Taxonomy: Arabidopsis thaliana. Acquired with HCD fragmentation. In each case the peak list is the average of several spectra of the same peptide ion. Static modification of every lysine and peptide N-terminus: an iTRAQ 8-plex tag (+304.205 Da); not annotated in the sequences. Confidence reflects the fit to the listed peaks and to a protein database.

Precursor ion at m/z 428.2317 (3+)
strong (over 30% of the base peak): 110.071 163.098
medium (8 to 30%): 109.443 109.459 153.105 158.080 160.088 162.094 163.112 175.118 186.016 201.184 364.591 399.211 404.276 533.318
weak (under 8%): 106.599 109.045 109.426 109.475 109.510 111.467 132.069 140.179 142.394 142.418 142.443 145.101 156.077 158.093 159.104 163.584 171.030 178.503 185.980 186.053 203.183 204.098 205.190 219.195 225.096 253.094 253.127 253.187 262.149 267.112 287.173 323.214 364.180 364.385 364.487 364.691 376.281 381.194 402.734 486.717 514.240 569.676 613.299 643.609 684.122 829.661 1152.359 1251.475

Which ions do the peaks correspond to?
110.07 immonium H | 158.09 y(1)-NH3+ | 175.12 y(1)+ | 262.15 y(2)+ | 376.28 a(1)+ | 381.19 y(3)-H2O+ | 399.21 y(3)+ | 404.28 b(1)+ | 514.24 y(4)+ | 533.32 b(2)+ | 613.30 y(5)+

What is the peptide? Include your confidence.
VEHVDHSR
Certainty: 0.99
Next best: none

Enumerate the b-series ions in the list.
b1 and b2.

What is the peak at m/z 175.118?
At m/z 175.118: y(1)+, corresponding to the last residue (R), charge 1+.

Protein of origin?
Monodehydroascorbate reductase 1, peroxisomal (MDAR1, Q9LFA3), residues 312 to 319.

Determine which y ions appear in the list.
y1, y2, y3, y4 and y5.